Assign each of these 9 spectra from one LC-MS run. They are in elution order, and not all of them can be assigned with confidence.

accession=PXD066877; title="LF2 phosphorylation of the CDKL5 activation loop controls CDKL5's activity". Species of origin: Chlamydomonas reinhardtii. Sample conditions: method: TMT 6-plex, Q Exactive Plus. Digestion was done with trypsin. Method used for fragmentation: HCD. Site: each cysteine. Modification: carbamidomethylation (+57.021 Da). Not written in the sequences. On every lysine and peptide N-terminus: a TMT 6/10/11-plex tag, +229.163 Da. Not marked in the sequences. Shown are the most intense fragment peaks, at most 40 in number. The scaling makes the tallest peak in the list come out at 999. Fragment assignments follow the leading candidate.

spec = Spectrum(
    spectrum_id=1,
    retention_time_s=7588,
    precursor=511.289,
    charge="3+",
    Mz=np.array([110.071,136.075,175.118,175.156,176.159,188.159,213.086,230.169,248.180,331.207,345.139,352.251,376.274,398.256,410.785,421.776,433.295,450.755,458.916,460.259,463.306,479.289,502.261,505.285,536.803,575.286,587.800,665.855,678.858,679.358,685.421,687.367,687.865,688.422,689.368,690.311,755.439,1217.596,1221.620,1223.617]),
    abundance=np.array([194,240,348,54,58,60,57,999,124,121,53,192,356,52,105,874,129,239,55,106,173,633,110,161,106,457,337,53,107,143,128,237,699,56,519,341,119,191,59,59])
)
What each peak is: 376.27: y1 | 463.31: y2 | 410.79: y3++ | 479.29: y4++ | 536.80: y5++ | 460.26: b2 | 575.29: b3 | 505.29: precursor-H2O+++ | 230.17: tag ion
Leading candidate: TEDDKSK and a sodium ion in place of a proton (+21.982 Da), position not fixed by the fragments (strong)

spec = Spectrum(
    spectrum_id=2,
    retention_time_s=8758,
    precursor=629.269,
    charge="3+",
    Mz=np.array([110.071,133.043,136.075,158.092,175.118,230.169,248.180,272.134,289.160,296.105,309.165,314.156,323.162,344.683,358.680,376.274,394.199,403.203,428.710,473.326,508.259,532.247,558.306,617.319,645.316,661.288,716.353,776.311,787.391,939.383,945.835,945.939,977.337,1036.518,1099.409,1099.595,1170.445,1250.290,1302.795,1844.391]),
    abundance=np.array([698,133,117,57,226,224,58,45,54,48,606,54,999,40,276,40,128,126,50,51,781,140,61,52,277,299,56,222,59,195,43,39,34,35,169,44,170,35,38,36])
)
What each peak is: 175.12: y1 | 289.16: y2 | 403.20: y3 | 532.25: y4 | 661.29: y5 | 776.31: y6 | 939.38: y7 | 1099.41: y8 | 1170.45: y9 | 508.26: b2 | 645.32: b3 | 323.16: b3++ | 716.35: b4 | 358.68: b4++ | 787.39: b5 | 394.20: b5++ | 158.09: y1-NH3 | 272.13: y2-NH3 | 314.16: b3-H2O++ | 617.32: a3 | 110.07: imm(H) | 133.04: imm(C(cam)) | 136.08: imm(Y) | 230.17: tag ion
Leading candidate: YN[Deamidated]HAACYDEENNR (very strong)
PTMs: deamidation on N2; Molecular formula: C75[13C]4H113N22[15N]O29S; Monoisotopic mass: 1884.7900 Da

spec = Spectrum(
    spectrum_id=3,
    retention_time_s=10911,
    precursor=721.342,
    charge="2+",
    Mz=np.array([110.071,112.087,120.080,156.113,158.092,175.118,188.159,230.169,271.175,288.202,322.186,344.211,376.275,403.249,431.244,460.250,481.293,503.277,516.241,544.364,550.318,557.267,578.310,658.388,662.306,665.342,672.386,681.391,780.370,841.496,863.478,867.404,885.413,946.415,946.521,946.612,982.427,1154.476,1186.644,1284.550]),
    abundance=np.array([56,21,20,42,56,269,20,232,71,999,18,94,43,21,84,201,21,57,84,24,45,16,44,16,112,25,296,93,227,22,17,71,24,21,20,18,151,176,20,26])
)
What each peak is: 175.12: y1 | 288.20: y2 | 460.25: y4 | 662.31: y6 | 344.21: b1 | 431.24: b2 | 578.31: b3 | 665.34: b4 | 780.37: b5 | 867.40: b6 | 982.43: b7 | 1154.48: b9 | 158.09: y1-NH3 | 271.18: y2-NH3 | 557.27: y5-H2O | 403.25: a2 | 550.32: a3 | 112.09: imm(R-NH3) | 120.08: imm(F) | 230.17: tag ion
Leading candidate: NSFSDSN[Deamidated]GDLR (very strong)
PTMs: deamidation on N7; Molecular formula: C56[13C]4H93N16[15N]O24; Monoisotopic mass: 1440.6684 Da; Source protein: PAS domain-containing protein (CHLRE_10g429750v5, A0A2K3D9S2); Position in protein: 1806-1816; Species: Chlamydomonas reinhardtii

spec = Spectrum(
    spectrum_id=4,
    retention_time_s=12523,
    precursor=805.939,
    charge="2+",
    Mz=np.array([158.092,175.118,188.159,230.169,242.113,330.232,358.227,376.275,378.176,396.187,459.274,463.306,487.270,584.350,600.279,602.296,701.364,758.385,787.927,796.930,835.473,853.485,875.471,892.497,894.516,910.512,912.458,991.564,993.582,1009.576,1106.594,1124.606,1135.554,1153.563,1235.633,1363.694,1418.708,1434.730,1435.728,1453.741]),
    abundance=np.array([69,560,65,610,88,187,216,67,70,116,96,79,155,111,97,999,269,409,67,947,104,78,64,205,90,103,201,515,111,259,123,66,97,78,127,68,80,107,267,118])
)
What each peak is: 175.12: y1 | 853.49: y8 | 910.51: y9 | 1009.58: y10 | 1124.61: y11 | 358.23: b1 | 487.27: b2 | 602.30: b3 | 701.36: b4 | 758.39: b5 | 912.46: b7 | 1153.56: b9 | 158.09: y1-NH3 | 1106.59: y11-H2O | 1235.63: y12-H2O | 1135.55: b9-H2O | 330.23: a1 | 459.27: a2 | 796.93: precursor-H2O++ | 242.11: internal P[Oxidation]Q | 396.19: internal PGP[Oxidation]Q | 230.17: tag ion
Leading candidate: QEDVGPGP[Oxidation]QLAVR (very weak); else QEDVGP[Oxidation]GPQLAVR (very weak)

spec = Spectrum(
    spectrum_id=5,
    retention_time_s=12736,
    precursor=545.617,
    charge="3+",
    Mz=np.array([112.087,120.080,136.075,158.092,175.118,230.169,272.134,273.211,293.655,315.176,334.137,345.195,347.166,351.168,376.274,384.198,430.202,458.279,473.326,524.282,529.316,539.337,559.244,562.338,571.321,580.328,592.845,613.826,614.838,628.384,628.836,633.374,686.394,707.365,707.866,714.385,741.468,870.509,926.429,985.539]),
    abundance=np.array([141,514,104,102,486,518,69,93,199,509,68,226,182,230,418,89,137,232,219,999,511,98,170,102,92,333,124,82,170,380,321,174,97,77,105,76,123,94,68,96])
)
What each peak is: 175.12: y1 | 345.20: b1 | 458.28: b2 | 529.32: b3 | 628.38: b4 | 741.47: b5 | 870.51: b6 | 985.54: b7 | 571.32: b8++ | 628.84: b9++ | 158.09: y1-NH3 | 315.18: y3-CH4SO | 430.20: y4-CH4SO | 524.28: precursor-CH4SO+++ | 112.09: imm(R-NH3) | 230.17: tag ion
Leading candidate: DIAVLEDRN[Deamidated]GM[Oxidation]R (very strong)
PTMs: deamidation on N9 and oxidation on M11; Molecular formula: C64[13C]4H116N19[15N]O24S; Monoisotopic mass: 1633.8297 Da; Source protein: non-specific serine/threonine protein kinase (CHLRE_16g661100v5, A0A2K3CTL5); Position in protein: 314-325; Species: Chlamydomonas reinhardtii

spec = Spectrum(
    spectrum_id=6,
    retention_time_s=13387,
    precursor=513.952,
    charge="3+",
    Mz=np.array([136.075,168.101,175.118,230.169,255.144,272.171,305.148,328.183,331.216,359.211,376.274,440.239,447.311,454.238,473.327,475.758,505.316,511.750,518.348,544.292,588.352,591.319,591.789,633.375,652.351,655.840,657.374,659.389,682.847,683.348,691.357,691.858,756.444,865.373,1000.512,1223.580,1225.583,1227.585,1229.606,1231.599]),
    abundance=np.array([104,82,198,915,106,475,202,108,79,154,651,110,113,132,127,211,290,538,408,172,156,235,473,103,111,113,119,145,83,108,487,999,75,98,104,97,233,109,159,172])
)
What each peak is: 376.27: y1 | 447.31: y2 | 518.35: y3 | 633.38: y4 | 591.32: y9++ | 359.21: b1 | 544.29: b3 | 657.37: b4 | 756.44: b5 | 331.22: a1 | 230.17: tag ion
Leading candidate: EANIVEDAAK and a sodium ion in place of a proton (+21.982 Da), position not fixed by the fragments (strong)
Source protein: MIR domain-containing protein (CHLRE_16g665450v5, A0A2K3CTW4); Position in protein: 2159-2168; Species: Chlamydomonas reinhardtii

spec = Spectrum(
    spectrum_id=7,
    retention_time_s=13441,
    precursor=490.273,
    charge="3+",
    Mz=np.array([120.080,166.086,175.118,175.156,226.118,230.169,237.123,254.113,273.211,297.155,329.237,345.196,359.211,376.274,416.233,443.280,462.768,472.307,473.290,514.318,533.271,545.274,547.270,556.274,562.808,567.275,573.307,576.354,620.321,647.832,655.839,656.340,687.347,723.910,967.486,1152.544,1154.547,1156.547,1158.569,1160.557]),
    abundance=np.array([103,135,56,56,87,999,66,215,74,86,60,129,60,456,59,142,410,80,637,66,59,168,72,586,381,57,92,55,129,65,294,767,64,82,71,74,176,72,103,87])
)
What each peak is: 376.27: y1 | 462.77: y7++ | 562.81: y9++ | 345.20: b1 | 416.23: b2 | 545.27: b3 | 687.35: b5 | 230.17: tag ion
Leading candidate: DAEAALAAEK, carrying a sodium ion in place of a proton (+21.982 Da) at an undetermined site (strong)
Source protein: Radial spoke protein 17 (RSP17, Q27YT8); Position in protein: 196-205; Species: Chlamydomonas reinhardtii

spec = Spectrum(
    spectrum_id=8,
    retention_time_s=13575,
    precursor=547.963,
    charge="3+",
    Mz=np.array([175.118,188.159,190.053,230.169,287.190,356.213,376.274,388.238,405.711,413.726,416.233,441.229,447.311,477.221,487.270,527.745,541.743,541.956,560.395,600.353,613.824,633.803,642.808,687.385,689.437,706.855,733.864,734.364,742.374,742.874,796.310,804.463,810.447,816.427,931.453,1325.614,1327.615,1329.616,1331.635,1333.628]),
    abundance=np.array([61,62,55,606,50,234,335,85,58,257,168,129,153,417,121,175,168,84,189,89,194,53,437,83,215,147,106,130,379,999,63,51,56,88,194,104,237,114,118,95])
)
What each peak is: 376.27: y1 | 447.31: y2 | 560.40: y3 | 689.44: y4 | 413.73: y5++ | 613.82: y9++ | 287.19: b1 | 416.23: b2 | 487.27: b3 | 600.35: b4 | 687.39: b5 | 816.43: b6 | 388.24: a2 | 541.96: precursor-H2O+++ | 230.17: tag ion
Leading candidate: GEALSEDELAK with a sodium ion in place of a proton (+21.982 Da) (unlocalised) (strong)
Source protein: Dynein regulatory complex protein 8 (DRC8, A8J3A0); Position in protein: 128-138; Species: Chlamydomonas reinhardtii

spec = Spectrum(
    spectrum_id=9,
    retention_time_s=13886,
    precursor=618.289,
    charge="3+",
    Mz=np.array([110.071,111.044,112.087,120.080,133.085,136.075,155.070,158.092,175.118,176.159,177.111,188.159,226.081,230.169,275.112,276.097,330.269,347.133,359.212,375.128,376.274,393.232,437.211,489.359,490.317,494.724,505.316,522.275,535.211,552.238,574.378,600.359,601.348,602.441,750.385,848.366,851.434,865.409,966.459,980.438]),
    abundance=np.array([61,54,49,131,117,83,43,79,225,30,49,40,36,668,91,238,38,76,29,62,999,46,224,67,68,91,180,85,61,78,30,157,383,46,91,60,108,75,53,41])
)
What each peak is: 175.12: y1 | 851.43: y8 | 494.72: y9++ | 552.24: y10++ | 393.23: b1 | 522.28: b2 | 750.39: b4 | 865.41: b5 | 158.09: y1-NH3 | 112.09: imm(R-NH3) | 120.08: imm(F) | 136.08: imm(Y) | 230.17: tag ion
Leading candidate: YELDDDGNLASFSR, carrying a sodium ion in place of a proton (+21.982 Da) at an undetermined site (weak)